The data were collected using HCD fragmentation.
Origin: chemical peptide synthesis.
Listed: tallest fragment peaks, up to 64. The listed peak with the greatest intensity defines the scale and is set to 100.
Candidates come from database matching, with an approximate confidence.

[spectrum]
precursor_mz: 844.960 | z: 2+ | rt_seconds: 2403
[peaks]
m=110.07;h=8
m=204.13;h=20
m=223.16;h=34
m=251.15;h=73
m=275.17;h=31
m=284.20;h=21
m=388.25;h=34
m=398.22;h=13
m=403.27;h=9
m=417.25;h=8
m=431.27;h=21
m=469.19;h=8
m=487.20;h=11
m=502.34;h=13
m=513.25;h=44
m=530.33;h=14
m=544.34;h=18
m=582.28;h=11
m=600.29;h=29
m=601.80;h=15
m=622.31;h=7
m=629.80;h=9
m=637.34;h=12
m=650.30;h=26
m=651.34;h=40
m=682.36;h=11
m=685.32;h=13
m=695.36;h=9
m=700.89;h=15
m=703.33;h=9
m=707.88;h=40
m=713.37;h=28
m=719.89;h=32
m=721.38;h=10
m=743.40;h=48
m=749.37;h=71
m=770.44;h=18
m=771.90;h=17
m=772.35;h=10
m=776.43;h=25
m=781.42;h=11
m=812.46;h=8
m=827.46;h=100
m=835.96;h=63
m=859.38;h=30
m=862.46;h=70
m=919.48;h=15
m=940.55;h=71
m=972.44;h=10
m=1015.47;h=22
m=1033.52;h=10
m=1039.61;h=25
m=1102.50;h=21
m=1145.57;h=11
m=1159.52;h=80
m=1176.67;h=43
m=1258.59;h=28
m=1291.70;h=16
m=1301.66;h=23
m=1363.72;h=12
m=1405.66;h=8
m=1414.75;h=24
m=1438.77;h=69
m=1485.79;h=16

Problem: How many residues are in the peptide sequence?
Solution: Peptide length = 16 residues.

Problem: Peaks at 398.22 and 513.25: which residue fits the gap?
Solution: The gap comes to 115.03. The residue that fits is aspartate (D), residue mass 115.03.

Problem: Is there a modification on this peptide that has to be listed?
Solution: No, nothing to report.

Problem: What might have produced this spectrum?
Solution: HIFDHVIGPEGVLAGK
How sure: very high, 99%

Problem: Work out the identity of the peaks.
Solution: immonium H 110.07, y2+ 204.13, a2+ 223.16, b2+ 251.15, y3+ 275.17, internal VLA 284.20, y4+ 388.25, b3+ 398.22, b4+ 513.25, y6+ 544.34, b11++ 601.80, a5+ 622.31, b5+ 650.30, b12++ 651.34, b13++ 707.88, y14++ 719.89, a6+ 721.38, b14++ 743.40, b6+ 749.37, y8+ 770.44, b15++ 771.90, y15++ 776.43, y9+ 827.46, parent-H2O++ 835.96, b7+ 862.46, b8+ 919.48, y10+ 940.55, y11+ 1039.61, b10+ 1145.57, y12+ 1176.67, y13+ 1291.70, b12+ 1301.66, b13+ 1414.75, y14+ 1438.77, b14+ 1485.79